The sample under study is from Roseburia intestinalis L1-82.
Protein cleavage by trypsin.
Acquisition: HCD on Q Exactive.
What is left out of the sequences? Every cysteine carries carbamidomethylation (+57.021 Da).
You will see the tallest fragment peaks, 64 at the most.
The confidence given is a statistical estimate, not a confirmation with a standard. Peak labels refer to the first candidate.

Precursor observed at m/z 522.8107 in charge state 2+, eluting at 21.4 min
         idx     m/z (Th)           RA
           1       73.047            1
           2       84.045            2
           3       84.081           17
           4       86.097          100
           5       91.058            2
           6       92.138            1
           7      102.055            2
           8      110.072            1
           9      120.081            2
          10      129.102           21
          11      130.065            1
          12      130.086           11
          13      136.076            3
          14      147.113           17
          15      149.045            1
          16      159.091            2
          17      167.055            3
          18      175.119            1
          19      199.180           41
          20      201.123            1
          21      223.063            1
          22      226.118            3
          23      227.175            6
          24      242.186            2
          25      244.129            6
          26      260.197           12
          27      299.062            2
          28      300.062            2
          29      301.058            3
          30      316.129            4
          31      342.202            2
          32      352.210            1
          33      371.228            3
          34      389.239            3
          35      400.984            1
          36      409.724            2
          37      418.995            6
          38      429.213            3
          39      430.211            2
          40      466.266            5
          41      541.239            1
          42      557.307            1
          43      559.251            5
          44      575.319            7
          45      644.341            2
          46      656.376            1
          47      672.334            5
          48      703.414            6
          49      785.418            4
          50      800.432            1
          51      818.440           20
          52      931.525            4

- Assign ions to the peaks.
  147.113 [y1 +K]; 260.197 [y2 +I]; 389.239 [y3 +E]; 575.319 [y4 +W]; 703.414 [y5 +K]; 352.210 [y5++]; 818.440 [y6 +D]; 409.724 [y6++]; 931.525 [y7 +I]; 466.266 [y7++]; 227.175 [b2 +LI]; 342.202 [b3 +D]; 656.376 [b5 +KW]; 785.418 [b6 +E]; 129.102 [y1-H2O]; 130.086 [y1-NH3]; 242.186 [y2-H2O]; 371.228 [y3-H2O]; 557.307 [y4-H2O]; 800.432 [y6-H2O]; 199.180 [a2]; 244.129 [int(DK)]; 316.129 [int(WE)]; 429.213 [int(WEI)]; 430.211 [int(DKW)]; 559.251 [int(DKWE)]; 84.045 [imm E-H2O]; 84.081 [imm K-NH3]; 86.097 [imm L/I]; 102.055 [imm E]; 159.091 [imm W]

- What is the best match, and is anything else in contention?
  LIDKWEIK (99%)

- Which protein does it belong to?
  Glucokinase (ROSINTL182_06685, C7G9V5), residues 45 to 52; number of other genes with the same peptide: 1.